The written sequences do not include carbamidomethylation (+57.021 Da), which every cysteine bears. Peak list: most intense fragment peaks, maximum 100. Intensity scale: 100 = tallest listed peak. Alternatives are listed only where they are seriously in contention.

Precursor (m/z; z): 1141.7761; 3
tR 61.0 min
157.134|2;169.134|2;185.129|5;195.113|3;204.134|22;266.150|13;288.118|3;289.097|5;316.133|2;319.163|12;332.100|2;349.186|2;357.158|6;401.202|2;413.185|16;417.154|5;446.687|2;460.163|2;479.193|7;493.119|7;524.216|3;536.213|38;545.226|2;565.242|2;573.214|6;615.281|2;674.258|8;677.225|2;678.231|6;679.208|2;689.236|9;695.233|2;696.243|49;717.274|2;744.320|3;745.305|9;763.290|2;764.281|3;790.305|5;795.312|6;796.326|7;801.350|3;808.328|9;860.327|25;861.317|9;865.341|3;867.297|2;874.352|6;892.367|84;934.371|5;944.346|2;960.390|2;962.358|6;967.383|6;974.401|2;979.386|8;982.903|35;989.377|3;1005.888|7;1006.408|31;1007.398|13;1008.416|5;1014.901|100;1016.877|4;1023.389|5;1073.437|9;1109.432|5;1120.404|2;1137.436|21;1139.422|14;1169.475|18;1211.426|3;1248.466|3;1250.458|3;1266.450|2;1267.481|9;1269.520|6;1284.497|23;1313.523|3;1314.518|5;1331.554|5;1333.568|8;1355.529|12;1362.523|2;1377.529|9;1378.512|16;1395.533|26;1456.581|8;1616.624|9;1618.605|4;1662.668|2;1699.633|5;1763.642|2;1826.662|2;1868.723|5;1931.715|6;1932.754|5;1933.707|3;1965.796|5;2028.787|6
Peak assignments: 204.13 -> y2+ +GK, 319.16 -> y3+ +D, 479.19 -> y4+ +C, 536.21 -> y5+ +G, 696.24 -> y6+ +C, 795.31 -> y7+ +V, 892.37 -> y8+ +P, 446.69 -> y8++, 1006.41 -> y9+ +N, 1169.48 -> y10+ +Y, 1284.50 -> y11+ +D, 1355.53 -> y12+ +A, 1456.58 -> y13+ +T, 1616.62 -> y14+ +C, 1763.64 -> y15+ +M[+15.9949], 2028.79 -> y18+ +PPA, 1014.90 -> y18++, 185.13 -> b2+ +IA, 401.20 -> b4+ +TD, 808.33 -> b7+ +M[+15.9949]ME, 865.34 -> b8+ +G, 979.39 -> b9+ +N, 1139.42 -> b10+ +C, 1267.48 -> b11+ +Q, 1395.53 -> b12+ +Q, 678.23 -> y6-H2O+, 874.35 -> y8-H2O+, 989.38 -> y9-NH3+, 982.90 -> y18-CH4SO++, 1005.89 -> y18-H2O++, 615.28 -> b6-CH4SO+, 744.32 -> b7-CH4SO+, 790.31 -> b7-H2O+, 801.35 -> b8-CH4SO+, 962.36 -> b9-NH3+, 1250.46 -> b11-NH3+, 1377.53 -> b12-H2O+, 1378.51 -> b12-NH3+, 157.13 -> a2+, 195.11 -> internal-PP, 266.15 -> internal-PPA, 288.12 -> internal-ATD, 289.10 -> internal-CQ, 316.13 -> internal-PAM[+15.9949], 332.10 -> internal-GNC, 357.16 -> internal-PVC, 413.19 -> internal-PPAM[+15.9949], 417.15 -> internal-CQQ, 460.16 -> internal-GNCQ, 493.12 -> internal-CGCD, 573.21 -> internal-PPAM[+15.9949]C, 689.24 -> internal-PVCGCD
Possible sequences:
1. IATDM[+15.9949]MEGNCQQPPAM[+15.9949]CTADYNPVCGCDGK (prob. 0.50)
2. IATDMM[+15.9949]EGNCQQPPAM[+15.9949]CTADYNPVCGCDGK (prob. 0.50)
The doubt is over which residue is modified.
Precursor neutral mass: 3422.306 Da

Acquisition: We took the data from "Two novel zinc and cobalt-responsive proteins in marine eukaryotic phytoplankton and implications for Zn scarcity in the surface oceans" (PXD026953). Sample details: organism: Thalassiosira pseudonana; strain: CCMP1335; material: whole cells; treatment: cobalt added (no zinc); time: log phase; medium: EDTA-buffered trace metal seawater medium. Digested with trypsin. Run on Q Exactive.